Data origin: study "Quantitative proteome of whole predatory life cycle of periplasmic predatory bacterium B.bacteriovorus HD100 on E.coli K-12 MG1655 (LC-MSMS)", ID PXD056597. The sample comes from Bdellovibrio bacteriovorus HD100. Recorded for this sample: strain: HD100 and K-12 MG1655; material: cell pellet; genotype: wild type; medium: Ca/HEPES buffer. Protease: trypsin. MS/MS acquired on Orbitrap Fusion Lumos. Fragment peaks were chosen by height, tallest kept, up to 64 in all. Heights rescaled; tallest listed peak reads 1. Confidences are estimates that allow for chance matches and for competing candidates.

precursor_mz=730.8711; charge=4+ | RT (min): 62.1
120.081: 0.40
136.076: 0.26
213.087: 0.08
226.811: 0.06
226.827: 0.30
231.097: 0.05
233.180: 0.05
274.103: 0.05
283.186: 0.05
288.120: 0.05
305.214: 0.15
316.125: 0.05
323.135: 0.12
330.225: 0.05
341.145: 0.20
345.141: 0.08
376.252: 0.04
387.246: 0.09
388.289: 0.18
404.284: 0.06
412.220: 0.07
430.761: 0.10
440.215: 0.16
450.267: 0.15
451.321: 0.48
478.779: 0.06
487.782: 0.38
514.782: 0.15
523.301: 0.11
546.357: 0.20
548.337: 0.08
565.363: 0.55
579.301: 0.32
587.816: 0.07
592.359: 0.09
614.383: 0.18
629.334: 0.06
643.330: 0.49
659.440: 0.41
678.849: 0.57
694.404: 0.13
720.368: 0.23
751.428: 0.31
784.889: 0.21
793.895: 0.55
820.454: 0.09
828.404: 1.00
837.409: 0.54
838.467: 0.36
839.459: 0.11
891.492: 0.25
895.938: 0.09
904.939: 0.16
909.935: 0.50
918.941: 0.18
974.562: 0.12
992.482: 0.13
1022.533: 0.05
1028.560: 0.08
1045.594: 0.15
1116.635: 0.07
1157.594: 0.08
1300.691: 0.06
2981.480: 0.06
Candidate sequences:
- [TMTpro]-VTSPMAHEQATESYFVSGENK[TMTpro] [99%]
Theoretical neutral mass: 2919.4570 Da
Mass error: -0.6 ppm
Taxon: Bdellovibrio bacteriovorus
Observed mass: 2919.455 Da
Ions assigned: 451.32 -> y1 +K[TMTpro], 565.36 -> y2 +N, 283.19 -> y2++, 694.40 -> y3 +E, 751.43 -> y4 +G, 838.47 -> y5 +S, 404.28 -> b1 +[TMTpro]-V, 592.36 -> b3 +TS, 820.45 -> b5 +PM, 891.49 -> b6 +A, 1028.56 -> b7 +H, 514.78 -> b7++, 1157.59 -> b8 +E, 579.30 -> b8++, 643.33 -> b9++ +Q, 678.85 -> b10++ +A, 793.90 -> b12++ +TE, 837.41 -> b13++ +S, 918.94 -> b14++ +Y, 992.48 -> b15++ +F, 548.34 -> y2-NH3, 720.37 -> b11-H2O++, 784.89 -> b12-H2O++, 828.40 -> b13-H2O++, 909.94 -> b14-H2O++, 213.09 -> internal TE-H2O, 231.10 -> internal TE, 274.10 -> internal SGE, 120.08 -> imm F, 136.08 -> imm Y, 305.21 -> cleaved tag